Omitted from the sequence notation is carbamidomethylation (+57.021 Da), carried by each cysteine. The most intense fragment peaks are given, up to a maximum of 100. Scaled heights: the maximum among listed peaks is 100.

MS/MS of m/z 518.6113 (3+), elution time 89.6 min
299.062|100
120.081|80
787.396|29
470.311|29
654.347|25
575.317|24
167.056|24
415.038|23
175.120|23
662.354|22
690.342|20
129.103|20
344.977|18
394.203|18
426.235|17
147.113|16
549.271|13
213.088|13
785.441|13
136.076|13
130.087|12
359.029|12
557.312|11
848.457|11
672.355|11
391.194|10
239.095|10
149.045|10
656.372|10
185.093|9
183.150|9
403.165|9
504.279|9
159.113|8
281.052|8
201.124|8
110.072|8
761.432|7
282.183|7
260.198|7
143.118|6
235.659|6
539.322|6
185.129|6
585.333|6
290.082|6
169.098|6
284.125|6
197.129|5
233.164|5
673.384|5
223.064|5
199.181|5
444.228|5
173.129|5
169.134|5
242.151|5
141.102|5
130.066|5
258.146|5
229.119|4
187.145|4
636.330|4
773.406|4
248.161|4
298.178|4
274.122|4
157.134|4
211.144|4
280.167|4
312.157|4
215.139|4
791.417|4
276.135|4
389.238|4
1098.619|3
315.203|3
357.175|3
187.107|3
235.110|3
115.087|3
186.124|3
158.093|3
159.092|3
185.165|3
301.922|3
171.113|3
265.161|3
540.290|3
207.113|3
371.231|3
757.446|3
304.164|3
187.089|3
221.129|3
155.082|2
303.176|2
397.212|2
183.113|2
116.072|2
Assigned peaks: 158.093 [y1-NH3], 175.120 [y1], 185.093 [b2], 280.167 [b3-H2O], 284.125 [internal-PDA], 298.178 [b3], 304.164 [y2], 357.175 [internal-QID], 391.194 [y3], 394.203 [y7(2+)], 397.212 [internal-IPDA], 426.235 [b4], 504.279 [y4], 539.322 [b5], 557.312 [y5-H2O], 575.317 [y5], 654.347 [b6], 690.342 [y6], 787.396 [y7]
Match: PSLQIDIPDALSER
Assignment confidence: 99%
PTMs: none; Elemental formula: C67H112N18O24; Explained intensity: 24%; Bonds covered: 12 of 13; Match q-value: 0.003; Protein's organism: Homo sapiens; Precursor neutral mass: 1552.812 Da; Peptide ends: one end was not made by the enzyme

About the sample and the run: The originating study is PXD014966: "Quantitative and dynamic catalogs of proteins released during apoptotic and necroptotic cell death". Species: Homo sapiens. Digestion enzyme: trypsin. The spectra were recorded with HCD fragmentation.